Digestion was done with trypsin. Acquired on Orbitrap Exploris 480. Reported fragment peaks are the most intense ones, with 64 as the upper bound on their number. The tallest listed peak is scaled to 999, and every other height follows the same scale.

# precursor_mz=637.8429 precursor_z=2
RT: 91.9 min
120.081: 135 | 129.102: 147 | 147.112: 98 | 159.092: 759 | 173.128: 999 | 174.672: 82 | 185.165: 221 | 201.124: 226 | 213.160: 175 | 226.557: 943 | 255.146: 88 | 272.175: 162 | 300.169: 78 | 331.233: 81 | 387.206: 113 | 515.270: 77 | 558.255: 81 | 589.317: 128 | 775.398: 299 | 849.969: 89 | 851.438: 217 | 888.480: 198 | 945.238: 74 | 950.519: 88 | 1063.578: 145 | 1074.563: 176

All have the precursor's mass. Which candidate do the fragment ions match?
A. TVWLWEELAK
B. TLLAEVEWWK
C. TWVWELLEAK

Selected: A, TVWLWEELAK.

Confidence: 0.99
Labelled peaks:
147.112 → y1
331.233 → y3
589.317 → y5
775.398 → y6
888.480 → y7
1074.563 → y8
201.124 → b2
387.206 → b3
129.102 → y1-18
173.128 → a2
272.175 → int(WL-28)
300.169 → int(WL)
558.255 → int(LWEE)
159.092 → imm. W